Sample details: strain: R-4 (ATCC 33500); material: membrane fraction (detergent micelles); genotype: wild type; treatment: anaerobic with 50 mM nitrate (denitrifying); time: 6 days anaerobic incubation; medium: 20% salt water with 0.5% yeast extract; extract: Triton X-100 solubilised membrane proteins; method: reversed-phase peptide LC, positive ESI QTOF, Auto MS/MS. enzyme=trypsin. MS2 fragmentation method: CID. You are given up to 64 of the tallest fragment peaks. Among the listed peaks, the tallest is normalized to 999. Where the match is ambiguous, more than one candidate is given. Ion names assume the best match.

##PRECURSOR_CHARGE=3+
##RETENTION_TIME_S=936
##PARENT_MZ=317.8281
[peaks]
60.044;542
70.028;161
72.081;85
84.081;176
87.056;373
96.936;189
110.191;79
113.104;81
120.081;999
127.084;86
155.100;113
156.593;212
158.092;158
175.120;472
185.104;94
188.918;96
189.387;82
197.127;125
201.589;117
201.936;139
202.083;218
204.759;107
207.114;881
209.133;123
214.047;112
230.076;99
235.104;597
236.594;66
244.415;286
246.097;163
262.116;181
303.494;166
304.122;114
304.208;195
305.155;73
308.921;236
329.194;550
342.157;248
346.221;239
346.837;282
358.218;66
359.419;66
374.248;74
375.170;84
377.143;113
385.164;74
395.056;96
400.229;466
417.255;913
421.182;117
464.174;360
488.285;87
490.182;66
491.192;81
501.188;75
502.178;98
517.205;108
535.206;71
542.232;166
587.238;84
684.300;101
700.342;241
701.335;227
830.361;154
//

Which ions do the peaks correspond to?
175.120 [y1], 346.221 [y2], 417.255 [y3], 209.133 [y3 2+], 488.285 [y4], 235.104 [b2], 464.174 [b4], 535.206 [b5], 158.092 [y1-NH3], 329.194 [y2-NH3], 400.229 [y3-NH3], 700.342 [y6-NH3], 517.205 [b5-H2O], 60.044 [a1], 207.114 [a2], 202.083 [int ND-CO], 230.076 [int ND], 262.116 [int FN], 377.143 [int FND], 87.056 [immonium N], 120.081 [immonium F]

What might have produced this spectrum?
1. SFNDAAK(carb)R [90%]

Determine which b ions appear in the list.
b2, b4 and b5.

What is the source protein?
ABC transporter (HFX_1477, I3R4M5), residues 71 to 78.

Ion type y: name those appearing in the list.
y1, y2, y3 and y4.